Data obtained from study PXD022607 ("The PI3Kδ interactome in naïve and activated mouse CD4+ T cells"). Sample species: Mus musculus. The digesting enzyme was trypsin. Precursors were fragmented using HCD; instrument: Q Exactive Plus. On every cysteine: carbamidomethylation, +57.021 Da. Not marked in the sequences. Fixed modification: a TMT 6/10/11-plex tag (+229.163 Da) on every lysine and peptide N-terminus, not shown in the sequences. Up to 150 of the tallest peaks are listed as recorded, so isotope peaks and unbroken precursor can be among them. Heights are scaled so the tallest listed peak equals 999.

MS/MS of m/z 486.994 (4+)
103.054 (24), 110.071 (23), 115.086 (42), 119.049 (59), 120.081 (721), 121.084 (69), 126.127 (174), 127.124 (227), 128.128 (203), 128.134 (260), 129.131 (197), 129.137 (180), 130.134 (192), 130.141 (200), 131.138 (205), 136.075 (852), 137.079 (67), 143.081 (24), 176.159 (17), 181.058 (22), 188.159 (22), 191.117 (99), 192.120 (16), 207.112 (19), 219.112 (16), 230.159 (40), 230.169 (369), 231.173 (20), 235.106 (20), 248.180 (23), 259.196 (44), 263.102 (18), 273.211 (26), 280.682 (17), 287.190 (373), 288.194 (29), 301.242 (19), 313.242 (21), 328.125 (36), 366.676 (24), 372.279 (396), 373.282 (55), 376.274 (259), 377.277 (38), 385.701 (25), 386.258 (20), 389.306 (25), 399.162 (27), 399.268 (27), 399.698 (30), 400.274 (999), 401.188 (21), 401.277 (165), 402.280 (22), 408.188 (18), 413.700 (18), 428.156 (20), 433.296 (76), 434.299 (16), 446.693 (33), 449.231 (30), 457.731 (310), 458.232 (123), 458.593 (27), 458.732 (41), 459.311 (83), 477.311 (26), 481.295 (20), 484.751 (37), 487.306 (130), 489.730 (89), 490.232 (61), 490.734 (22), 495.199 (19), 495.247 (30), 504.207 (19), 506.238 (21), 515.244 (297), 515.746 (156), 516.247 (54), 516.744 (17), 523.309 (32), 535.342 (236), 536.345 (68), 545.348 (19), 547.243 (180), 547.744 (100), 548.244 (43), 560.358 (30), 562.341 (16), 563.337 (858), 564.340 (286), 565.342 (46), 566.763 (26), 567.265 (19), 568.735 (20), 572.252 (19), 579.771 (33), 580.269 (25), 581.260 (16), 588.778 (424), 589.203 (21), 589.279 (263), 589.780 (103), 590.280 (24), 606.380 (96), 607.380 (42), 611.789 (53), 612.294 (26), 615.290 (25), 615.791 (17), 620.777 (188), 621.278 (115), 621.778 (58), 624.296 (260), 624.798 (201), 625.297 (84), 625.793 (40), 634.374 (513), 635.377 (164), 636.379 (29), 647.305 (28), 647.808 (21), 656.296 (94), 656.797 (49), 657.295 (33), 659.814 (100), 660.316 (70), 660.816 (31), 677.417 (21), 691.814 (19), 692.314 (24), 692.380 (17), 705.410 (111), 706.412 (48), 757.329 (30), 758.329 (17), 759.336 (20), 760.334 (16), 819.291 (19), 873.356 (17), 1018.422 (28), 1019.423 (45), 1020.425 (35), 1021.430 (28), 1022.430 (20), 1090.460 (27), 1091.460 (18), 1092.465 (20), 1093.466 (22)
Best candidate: GLYAAFDCTATM[+15.9949]K with a sodium ion in place of a proton (+21.982 Da); the site is not settled, probability 90%
Observed mass: 1943.947 Da
Annotation:
  376.274 y1+
  523.309 y2+
  547.243 y7++
  620.777 y8++
  656.296 y9++
  691.814 y10++
  287.190 b1+
  400.274 b2+
  563.337 b3+
  634.374 b4+
  705.410 b5+
  459.311 y2-CH4SO+
  560.358 y3-CH4SO+
  515.244 y7-CH4SO++
  588.778 y8-CH4SO++
  624.296 y9-CH4SO++
  659.814 y10-CH4SO++
  259.196 a1+
  372.279 a2+
  535.342 a3+
  606.380 a4+
  677.417 a5+
  115.086 int(AA-CO)
  143.081 int(AA)
  191.117 int(AF-CO)
  207.112 int(YA-CO)
  219.112 int(AF)
  235.106 int(YA)
  120.081 immonium F
  136.075 immonium Y
  230.169 cleaved tag
  126.127 tag reporter
  127.124 tag reporter
  128.128 tag reporter
  128.134 tag reporter
  129.131 tag reporter
  129.137 tag reporter
  130.134 tag reporter
  130.141 tag reporter
  131.138 tag reporter
  121.084 immonium F iso1
  137.079 immonium Y iso1
  192.120 int(AF-CO) iso1
  231.173 cleaved tag iso1
  288.194 b1+ iso1
  373.282 a2+ iso1
  377.277 y1+ iso1
  401.277 b2+ iso1
  402.280 b2+ iso2
  515.746 y7-CH4SO++ iso1
  516.247 y7-CH4SO++ iso2
  516.744 y7-CH4SO++ iso3
  536.345 a3+ iso1
  547.744 y7++ iso1
  548.244 y7++ iso2
  564.340 b3+ iso1
  565.342 b3+ iso2
  589.279 y8-CH4SO++ iso1
  589.780 y8-CH4SO++ iso2
  590.280 y8-CH4SO++ iso3
  607.380 a4+ iso1
  621.278 y8++ iso1
  621.778 y8++ iso2
  624.798 y9-CH4SO++ iso1
  625.297 y9-CH4SO++ iso2
  635.377 b4+ iso1
  636.379 b4+ iso2
  656.797 y9++ iso1
  657.295 y9++ iso2
  660.316 y10-CH4SO++ iso1
  660.816 y10-CH4SO++ iso2
  692.314 y10++ iso1
  706.412 b5+ iso1